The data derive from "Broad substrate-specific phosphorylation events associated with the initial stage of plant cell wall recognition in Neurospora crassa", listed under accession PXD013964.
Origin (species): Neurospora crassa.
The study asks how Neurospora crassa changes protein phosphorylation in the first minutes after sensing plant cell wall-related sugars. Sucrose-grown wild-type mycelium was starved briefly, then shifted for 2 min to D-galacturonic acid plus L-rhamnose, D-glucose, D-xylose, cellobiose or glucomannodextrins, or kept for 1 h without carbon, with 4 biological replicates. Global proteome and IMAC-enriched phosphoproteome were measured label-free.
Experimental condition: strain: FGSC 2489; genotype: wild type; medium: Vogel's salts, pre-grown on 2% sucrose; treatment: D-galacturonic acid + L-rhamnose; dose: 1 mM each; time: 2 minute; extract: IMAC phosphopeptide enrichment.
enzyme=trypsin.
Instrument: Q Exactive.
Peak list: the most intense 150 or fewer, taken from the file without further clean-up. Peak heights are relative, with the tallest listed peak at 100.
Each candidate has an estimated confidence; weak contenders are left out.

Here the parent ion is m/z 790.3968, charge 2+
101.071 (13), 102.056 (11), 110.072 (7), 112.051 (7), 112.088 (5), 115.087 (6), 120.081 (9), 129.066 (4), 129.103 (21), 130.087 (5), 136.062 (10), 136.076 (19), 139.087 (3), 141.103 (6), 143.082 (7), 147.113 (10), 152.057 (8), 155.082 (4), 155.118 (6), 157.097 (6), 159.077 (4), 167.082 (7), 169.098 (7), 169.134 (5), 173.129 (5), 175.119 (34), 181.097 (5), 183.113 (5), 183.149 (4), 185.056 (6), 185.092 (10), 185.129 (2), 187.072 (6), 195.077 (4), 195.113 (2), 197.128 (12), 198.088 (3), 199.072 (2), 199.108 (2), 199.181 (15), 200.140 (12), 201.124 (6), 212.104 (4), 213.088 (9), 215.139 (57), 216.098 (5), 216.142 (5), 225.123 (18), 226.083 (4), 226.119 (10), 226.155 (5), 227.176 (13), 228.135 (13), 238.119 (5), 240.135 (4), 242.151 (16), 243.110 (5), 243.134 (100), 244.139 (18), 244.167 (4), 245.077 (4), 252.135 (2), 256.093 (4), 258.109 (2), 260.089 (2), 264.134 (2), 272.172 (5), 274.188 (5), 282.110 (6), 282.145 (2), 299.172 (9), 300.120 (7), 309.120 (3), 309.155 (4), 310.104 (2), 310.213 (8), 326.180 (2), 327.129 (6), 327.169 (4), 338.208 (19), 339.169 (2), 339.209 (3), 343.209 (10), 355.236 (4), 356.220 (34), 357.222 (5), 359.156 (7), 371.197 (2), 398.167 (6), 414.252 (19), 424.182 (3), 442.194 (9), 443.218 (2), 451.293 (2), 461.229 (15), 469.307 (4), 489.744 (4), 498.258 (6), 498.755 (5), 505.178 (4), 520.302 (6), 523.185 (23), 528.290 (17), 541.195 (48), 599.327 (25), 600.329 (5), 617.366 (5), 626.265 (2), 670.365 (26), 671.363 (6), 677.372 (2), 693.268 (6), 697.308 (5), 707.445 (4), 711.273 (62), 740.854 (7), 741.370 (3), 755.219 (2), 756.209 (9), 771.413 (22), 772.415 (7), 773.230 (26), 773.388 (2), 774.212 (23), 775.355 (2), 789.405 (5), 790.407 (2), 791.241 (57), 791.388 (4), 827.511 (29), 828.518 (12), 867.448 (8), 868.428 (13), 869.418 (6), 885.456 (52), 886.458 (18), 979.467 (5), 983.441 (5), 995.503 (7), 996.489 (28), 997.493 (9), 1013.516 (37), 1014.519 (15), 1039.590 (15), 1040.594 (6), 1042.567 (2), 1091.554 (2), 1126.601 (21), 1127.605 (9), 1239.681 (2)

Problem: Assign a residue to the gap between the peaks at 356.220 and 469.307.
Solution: Gap 113.087: leucine or isoleucine (L/I), residue mass 113.084.

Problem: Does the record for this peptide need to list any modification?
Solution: Yes. The peptide carries the following: phosphorylation on S13.

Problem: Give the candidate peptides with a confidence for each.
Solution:
  ELLLQNTAANAVS(+79.97)R | 99%

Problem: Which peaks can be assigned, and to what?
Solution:
243.134  b2
215.139  a2
885.456  y9-H3PO4
1013.516  y10-H3PO4
356.220  b3
175.119  y1
670.365  y7-H3PO4
599.327  y6-H3PO4
771.413  y8-H3PO4
1126.601  y11-H3PO4
414.252  y4-H3PO4
338.208  b3-H2O
886.458  y9-H3PO4+i
225.123  b2-H2O
244.139  b2+i
528.290  y5-H3PO4
1014.519  y10-H3PO4+i
101.071  immonium Q
102.056  a1
343.209  y3-H3PO4
1127.605  y11-H3PO4+i
772.415  y8-H3PO4+i
671.363  y7-H3PO4+i
112.088  immonium R-NH3
983.441  y9
357.222  b3+i
600.329  y6-H3PO4+i
697.308  y6
216.142  a2+i
355.236  int(LLQ)
469.307  b4
339.209  b3-H2O+i
1239.681  y12-H3PO4
626.265  y5
451.293  b4-H2O

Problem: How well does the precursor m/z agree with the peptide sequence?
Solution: Referenced to the computed m/z of 790.3956, the error is +1.5 ppm.